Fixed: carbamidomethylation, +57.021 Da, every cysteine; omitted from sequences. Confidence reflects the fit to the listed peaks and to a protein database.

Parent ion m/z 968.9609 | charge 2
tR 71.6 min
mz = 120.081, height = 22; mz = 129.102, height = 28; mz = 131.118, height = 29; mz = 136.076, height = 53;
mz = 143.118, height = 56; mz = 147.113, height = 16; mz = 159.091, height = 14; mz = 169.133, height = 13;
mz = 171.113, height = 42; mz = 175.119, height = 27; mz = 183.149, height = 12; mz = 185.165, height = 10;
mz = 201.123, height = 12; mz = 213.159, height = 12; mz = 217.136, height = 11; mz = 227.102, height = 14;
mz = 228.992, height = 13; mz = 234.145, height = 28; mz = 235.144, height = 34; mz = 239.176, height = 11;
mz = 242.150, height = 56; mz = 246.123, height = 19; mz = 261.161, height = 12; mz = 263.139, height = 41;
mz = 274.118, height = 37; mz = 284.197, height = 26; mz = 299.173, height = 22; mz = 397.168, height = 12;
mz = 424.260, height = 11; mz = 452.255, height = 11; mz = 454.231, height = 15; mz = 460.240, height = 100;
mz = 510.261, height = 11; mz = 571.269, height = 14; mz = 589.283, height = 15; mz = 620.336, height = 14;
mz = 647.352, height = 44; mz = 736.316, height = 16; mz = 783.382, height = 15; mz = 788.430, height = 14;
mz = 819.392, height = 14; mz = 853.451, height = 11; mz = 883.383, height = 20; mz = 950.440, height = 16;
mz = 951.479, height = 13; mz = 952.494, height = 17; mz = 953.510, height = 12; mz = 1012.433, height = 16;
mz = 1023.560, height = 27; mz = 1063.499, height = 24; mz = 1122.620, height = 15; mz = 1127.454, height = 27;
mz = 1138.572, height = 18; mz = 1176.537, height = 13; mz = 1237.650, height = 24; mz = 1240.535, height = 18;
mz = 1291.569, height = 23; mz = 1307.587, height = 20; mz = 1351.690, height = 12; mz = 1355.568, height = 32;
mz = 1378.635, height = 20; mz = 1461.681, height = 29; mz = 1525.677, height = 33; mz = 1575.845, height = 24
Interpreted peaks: 120.081: imm F, 129.102: y1-H2O, 143.118: a2, 147.113: y1, 171.113: b2, 234.145: y2, 284.197: b3, 299.173: int LQG, 452.255: b5-NH3, 460.240: y4, 571.269: y5-H2O, 589.283: y5, 736.316: y6, 819.392: y7-CH4SO, 883.383: y7, 1012.433: y8, 1127.454: y9, 1176.537: y10-CH4SO, 1240.535: y10, 1291.569: y11-CH4SO, 1355.568: y11, 1461.681: y13-CH4SO, 1525.677: y13
Candidates, best first:
1. GILQGLN(deam)LDEFM(ox)EPESK, 99%
PTMs: deamidation on N7 and oxidation on M12
Calculated monoisotopic mass: 1935.9136 Da
Precursor error: -3.3 ppm
Share of listed intensity explained: 43%
Cleavages seen: 13 of 16
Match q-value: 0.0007
Neutral mass: 1935.907 Da
Residues whose order the peaks leave open: G1-I2, G5-L6, P14-E15

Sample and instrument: Recorded for this sample: organism: Metallosphaera javensis; material: whole cells; treatment: none (host monoculture). enzyme=trypsin. Precursors were fragmented using HCD; instrument: Orbitrap Exploris 480.